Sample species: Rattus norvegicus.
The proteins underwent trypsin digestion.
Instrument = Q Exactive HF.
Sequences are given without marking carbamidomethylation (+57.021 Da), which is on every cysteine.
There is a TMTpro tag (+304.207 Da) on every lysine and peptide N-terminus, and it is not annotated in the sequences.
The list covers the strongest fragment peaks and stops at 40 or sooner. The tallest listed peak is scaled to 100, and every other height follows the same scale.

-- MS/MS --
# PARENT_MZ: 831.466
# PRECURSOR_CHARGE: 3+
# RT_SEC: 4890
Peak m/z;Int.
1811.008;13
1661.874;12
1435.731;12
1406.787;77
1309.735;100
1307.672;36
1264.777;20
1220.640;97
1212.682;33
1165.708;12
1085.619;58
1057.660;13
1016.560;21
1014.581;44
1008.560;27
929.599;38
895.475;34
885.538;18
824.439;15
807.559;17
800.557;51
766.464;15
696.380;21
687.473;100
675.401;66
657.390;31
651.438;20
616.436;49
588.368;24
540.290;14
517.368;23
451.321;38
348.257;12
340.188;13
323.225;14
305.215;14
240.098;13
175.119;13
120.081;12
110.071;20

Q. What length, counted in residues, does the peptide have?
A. A total of 20 residues.

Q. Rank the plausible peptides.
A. VLVALEQQSPDIAQGVHLDR - 0.99

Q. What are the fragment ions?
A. Imm-H = 110.07, y1 = 175.12, whole tag = 305.22, b2 = 517.37, y4 = 540.29, b3 = 616.44, b4 = 687.47, y6 = 696.38, b5 = 800.56, y7 = 824.44, y8 = 895.48, b6 = 929.60, y9 = 1008.56, b7 = 1057.66, y11 = 1220.64, y12 = 1307.67, y13 = 1435.73

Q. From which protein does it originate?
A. S-adenosylmethionine synthase isoform type-2 (Mat2a, P18298), residues 106 to 125; number of other genes with the same peptide: 2.